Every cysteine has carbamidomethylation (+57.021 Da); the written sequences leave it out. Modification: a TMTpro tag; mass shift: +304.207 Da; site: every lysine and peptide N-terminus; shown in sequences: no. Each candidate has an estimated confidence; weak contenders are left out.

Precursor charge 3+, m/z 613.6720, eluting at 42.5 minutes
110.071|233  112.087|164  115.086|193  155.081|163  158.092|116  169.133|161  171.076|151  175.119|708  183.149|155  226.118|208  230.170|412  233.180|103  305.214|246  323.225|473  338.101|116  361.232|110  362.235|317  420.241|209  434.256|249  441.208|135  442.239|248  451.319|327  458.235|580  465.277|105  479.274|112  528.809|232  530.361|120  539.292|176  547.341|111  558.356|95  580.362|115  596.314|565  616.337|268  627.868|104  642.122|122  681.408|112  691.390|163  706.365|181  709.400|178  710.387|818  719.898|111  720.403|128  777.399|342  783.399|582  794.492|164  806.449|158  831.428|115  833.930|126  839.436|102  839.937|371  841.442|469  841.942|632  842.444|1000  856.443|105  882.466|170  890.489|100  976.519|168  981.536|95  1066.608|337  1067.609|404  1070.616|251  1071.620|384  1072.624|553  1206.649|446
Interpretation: DGRPQVVPVEGPER - 99%
Modified residues: only the fixed ones
Intensity explained: 35%
Bond coverage: 8 of 13
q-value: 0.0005
Protein: Tenascin-X (TNXB, P22105)
Position in protein: 1197-1210
Taxon: Homo sapiens
Precursor neutral mass: 1837.994 Da
Assigned peaks: 112.087 [immonium R-17], 158.092 [y1-17], 175.119 [y1], 305.214 [cleaved tag], 420.241 [b1], 441.208 [y4-17], 458.235 [y4], 479.274 [b6(2+)], 528.809 [b7(2+)], 616.337 [b3-17], 691.390 [b10(2+)], 710.387 [y13(2+)], 719.898 [b11(2+)], 720.403 [b11(2+) isotope], 783.399 [y7], 841.442 [b5-17], 882.466 [y8], 981.536 [y9], 1206.649 [y11]

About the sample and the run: The sample originates from Homo sapiens. Proteins were cut into peptides with trypsin. How were the spectra acquired? On Orbitrap Exploris 480, using HCD.